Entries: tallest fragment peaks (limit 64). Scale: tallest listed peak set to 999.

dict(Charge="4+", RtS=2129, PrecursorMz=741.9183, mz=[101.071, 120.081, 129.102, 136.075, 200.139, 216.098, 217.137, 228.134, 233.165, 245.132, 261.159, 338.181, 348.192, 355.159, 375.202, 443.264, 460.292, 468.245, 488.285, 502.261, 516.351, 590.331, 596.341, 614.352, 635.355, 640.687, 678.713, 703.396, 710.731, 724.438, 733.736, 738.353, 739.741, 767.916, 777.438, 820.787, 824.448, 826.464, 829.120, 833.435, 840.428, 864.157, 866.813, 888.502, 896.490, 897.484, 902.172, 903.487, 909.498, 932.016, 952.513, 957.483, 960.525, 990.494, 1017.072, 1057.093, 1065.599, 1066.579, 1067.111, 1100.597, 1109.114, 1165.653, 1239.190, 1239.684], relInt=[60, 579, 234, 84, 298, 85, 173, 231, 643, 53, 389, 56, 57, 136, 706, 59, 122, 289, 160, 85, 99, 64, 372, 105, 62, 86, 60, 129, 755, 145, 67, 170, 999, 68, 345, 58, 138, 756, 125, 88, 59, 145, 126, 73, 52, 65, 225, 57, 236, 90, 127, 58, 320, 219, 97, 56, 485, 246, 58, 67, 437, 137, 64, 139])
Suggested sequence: FLNIFISPIGSKNQGHLVLIRDETPR
Conf.: 99%
Modifications: none
Chemical formula: C135H218N38O37
Share of listed intensity explained: 70%
Backbone bonds with an ion: 13 of 25
Organism: Akkermansia muciniphila
Ion assignments: 739.741 y20(3+) | 826.464 y22(3+) | 710.731 y19(3+) | 375.202 b3 | 233.165 a2 | 120.081 Imm-F | 1065.599 y19(2+) | 1109.114 y20(2+) | 261.159 b2 | 777.438 y21(3+) | 960.525 y17(2+) | 200.139 internal LN-CO | 228.134 internal LN | 902.172 y24(3+) | 488.285 b4 | 864.157 y23(3+) | 1239.684 y22(2+) M+1 | 824.448 y14(2+) | 1165.653 y21(2+) | 703.396 y12(2+) | 460.292 a4 | 1017.072 y18(2+) | 932.016 y16(2+) | 640.687 y17(3+) | 502.261 y4 | 888.502 y15(2+) | 1100.597 y20-NH3(2+) | 1239.190 y22(2+) | 635.355 b5 | 101.071 Imm-Q | 348.192 internal FIS | 1057.093 y19-NH3(2+)

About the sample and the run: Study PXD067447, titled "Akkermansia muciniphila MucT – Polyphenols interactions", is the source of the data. The sample was prepared from Akkermansia muciniphila ATCC BAA-835. Protease: trypsin. Recorded with HCD fragmentation (instrument: Orbitrap Exploris 480).